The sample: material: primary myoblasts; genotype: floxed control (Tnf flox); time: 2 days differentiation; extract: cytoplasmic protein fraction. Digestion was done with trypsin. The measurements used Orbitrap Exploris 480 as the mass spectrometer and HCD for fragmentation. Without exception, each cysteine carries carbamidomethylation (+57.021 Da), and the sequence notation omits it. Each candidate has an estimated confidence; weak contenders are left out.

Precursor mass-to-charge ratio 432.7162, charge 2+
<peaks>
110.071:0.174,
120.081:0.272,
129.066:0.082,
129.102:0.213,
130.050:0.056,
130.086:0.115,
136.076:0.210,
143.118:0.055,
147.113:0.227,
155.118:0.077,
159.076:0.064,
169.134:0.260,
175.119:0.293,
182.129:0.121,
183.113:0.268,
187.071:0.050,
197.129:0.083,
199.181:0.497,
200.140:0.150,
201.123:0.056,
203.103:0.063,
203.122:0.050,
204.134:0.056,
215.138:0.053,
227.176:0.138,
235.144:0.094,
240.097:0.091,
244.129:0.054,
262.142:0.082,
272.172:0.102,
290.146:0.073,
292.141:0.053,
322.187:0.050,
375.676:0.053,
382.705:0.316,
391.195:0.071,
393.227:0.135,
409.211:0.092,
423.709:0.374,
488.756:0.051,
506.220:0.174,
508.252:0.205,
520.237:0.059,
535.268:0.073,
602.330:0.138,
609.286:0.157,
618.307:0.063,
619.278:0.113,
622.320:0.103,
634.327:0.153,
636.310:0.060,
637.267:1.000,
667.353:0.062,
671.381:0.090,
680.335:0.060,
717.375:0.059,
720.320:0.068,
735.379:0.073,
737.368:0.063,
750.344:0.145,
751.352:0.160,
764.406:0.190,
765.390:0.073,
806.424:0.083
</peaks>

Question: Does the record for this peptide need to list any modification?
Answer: No.

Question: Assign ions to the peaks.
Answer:
175.12,y1 +R
322.19,y2 +F
393.23,y3 +A
508.25,y4 +D
636.31,y5 +Q
735.38,y6 +V
619.28,y5-NH3
717.38,y6-H2O
201.12,a2
423.71,parent-H2O^2+
120.08,Imm-F

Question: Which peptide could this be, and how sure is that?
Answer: EVQDAFR (firm, 99%)

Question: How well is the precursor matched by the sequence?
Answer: A theoretical m/z of 432.7141 puts the error at +4.8 ppm.